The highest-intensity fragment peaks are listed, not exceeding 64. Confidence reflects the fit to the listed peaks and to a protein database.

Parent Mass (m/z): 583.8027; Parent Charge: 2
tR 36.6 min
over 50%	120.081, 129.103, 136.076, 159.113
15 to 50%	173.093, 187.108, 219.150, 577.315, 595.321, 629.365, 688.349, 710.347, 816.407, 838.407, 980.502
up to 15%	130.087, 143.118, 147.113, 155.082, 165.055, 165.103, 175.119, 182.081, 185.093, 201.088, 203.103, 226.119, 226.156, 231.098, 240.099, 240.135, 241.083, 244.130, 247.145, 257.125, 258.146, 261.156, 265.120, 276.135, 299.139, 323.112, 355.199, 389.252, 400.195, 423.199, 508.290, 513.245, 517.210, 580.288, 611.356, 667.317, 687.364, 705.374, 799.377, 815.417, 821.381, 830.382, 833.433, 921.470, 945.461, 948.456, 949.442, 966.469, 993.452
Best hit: SVFQQGMKNK
Est. probability: 99%
Elemental formula: C50H83N15O15S
Calculated monoisotopic mass: 1165.5914 Da
Precursor error: -0.5 ppm
Bond coverage: 7 of 9
Precursor neutral mass: 1165.591 Da
Fragment ions:
imm(F) 120.081
y1-H2O 129.103
y1-NH3 130.087
y1 147.113
a2 159.113
b2 187.108
y2-NH3 244.130
y2 261.156
y3 389.252
y5 577.315
y6-NH3 688.349
y6 705.374
y7-NH3 816.407
y7 833.433
y8 980.502
Probably mixed in: AEQQDSGRLY [z=2] - y1 182.081, b2 201.088, y4 508.290, y5 595.321, y6 710.347, y7 838.407, y8 966.469

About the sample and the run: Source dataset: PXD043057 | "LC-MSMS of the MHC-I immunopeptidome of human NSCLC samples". Source organism: Homo sapiens. Sample details: material: lung tumor tissue; clinical group: non-small cell lung carcinoma; extract: MHC class I immunoprecipitation (W6/32), eluted peptides. The peptides under study were measured in the absence of a protease digestion step. Instrument of acquisition: orbitrap.